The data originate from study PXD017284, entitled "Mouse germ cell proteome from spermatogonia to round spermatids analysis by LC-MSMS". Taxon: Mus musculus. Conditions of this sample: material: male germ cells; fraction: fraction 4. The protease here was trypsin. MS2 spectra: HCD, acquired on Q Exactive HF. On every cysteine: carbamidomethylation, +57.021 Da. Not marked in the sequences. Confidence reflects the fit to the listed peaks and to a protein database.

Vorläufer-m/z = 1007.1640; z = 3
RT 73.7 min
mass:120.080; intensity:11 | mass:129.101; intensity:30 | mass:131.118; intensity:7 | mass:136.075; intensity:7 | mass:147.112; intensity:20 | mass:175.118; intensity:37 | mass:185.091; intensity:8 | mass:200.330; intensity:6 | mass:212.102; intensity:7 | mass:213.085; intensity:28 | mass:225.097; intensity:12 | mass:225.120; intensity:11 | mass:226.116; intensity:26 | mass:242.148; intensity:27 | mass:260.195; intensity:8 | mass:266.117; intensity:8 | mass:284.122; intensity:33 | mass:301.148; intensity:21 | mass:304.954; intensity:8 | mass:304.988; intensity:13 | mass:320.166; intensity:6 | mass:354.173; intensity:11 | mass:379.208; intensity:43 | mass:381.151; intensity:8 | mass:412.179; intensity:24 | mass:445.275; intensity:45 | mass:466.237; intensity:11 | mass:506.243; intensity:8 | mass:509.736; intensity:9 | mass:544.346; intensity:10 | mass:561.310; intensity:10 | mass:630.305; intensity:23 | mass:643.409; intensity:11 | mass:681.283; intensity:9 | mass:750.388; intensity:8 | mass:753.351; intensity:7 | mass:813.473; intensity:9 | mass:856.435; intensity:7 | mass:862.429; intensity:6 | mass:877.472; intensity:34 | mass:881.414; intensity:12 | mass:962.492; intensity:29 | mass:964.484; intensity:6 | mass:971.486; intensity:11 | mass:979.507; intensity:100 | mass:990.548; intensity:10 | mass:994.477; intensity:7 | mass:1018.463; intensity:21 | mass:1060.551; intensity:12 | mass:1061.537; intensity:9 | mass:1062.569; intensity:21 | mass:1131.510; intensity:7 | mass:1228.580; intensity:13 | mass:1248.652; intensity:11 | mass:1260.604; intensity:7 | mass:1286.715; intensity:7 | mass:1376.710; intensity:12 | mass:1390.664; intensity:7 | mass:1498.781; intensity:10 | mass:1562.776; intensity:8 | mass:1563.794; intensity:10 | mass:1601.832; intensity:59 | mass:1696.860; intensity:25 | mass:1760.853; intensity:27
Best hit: IQHSITAQDHQPTPDSCIISM[Oxidation]VVGQLK
Reliability: near certain, 99%
Calculated mass: 3018.4903 Da
Cleavages seen: 13 of 26
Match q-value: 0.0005
Order not shown by the fragments: I1-Q2, I5-D9, H10-Q11, P12-T13, P14-I18, S20-M21, G24-Q25
What each peak is: {"147.112": "y1", "260.195": "y2", "445.275": "y4", "544.346": "y5", "643.409": "y6", "877.472": "y8", "990.548": "y9", "1562.776": "y14", "1760.853": "y16", "242.148": "b2", "379.208": "b3", "466.237": "b4", "994.477": "b9", "630.305": "b11^2+", "129.101": "y1-H2O", "813.473": "y8-CH4SO", "1498.781": "y14-CH4SO", "225.120": "b2-NH3", "561.310": "b5-H2O", "862.429": "b8-NH3", "301.148": "int TAQ", "381.151": "int QDH"}